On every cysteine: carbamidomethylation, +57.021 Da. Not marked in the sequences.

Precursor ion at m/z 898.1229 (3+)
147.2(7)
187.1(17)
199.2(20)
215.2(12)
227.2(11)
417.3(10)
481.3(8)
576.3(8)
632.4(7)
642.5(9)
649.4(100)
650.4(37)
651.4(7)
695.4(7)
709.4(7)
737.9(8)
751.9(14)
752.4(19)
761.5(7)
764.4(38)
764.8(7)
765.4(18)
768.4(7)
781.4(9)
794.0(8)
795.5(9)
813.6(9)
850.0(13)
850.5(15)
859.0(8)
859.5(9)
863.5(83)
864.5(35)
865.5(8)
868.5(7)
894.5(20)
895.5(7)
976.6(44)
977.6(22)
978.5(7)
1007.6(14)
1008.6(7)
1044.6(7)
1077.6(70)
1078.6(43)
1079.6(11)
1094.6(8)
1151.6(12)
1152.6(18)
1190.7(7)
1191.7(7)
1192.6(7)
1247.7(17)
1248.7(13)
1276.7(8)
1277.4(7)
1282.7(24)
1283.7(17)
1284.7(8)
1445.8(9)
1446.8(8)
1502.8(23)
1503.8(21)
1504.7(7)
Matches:
* LIGMDQHVLSGMYGITIVDPANGYK [0.99]
Formula: C120H190N30O36S2; Calculated mass: 2691.3400 Da; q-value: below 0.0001; Organism: Nitrosopumilus maritimus; Observed mass: 2691.347 Da; Order taken from the database: G3-H7, P20-A21, N22-Y24
Peak assignments:
147.2(7) <y1>
187.1(17) <?>
199.2(20) <a2>
215.2(12) <?>
227.2(11) <b2>
417.3(10) <?>
481.3(8) <y4>
576.3(8) <b11++>
632.4(7) <y6-NH3>
642.5(9) <?>
649.4(100) <y6>
650.4(37) <y6 M+1>
651.4(7) <?>
695.4(7) <?>
709.4(7) <?>
737.9(8) <?>
751.9(14) <b14++>
752.4(19) <?>
761.5(7) <?>
764.4(38) <y7>
764.8(7) <?>
765.4(18) <?>
768.4(7) <?>
781.4(9) <?>
794.0(8) <?>
795.5(9) <b7>
813.6(9) <?>
850.0(13) <b16-H2O++>
850.5(15) <?>
859.0(8) <b16++>
859.5(9) <?>
863.5(83) <y8>
864.5(35) <y8 M+1>
865.5(8) <?>
868.5(7) <?>
894.5(20) <b8>
895.5(7) <b8 M+1>
976.6(44) <y9>
977.6(22) <y9 M+1>
978.5(7) <?>
1007.6(14) <b9>
1008.6(7) <b9 M+1>
1044.6(7) <?>
1077.6(70) <y10>
1078.6(43) <y10 M+1>
1079.6(11) <?>
1094.6(8) <b10>
1151.6(12) <b11>
1152.6(18) <?>
1190.7(7) <y11>
1191.7(7) <?>
1192.6(7) <?>
1247.7(17) <y12>
1248.7(13) <y12 M+1>
1276.7(8) <?>
1277.4(7) <?>
1282.7(24) <b12>
1283.7(17) <b12 M+1>
1284.7(8) <?>
1445.8(9) <b13>
1446.8(8) <b13 M+1>
1502.8(23) <b14>
1503.8(21) <b14 M+1>
1504.7(7) <?>

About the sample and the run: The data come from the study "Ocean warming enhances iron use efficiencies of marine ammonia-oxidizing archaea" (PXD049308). organism=Nitrosopumilus maritimus SCM1. The protease here was trypsin. What were the spectra measured on? Orbitrap Fusion. Expect fragment mass errors of up to 0.5 m/z.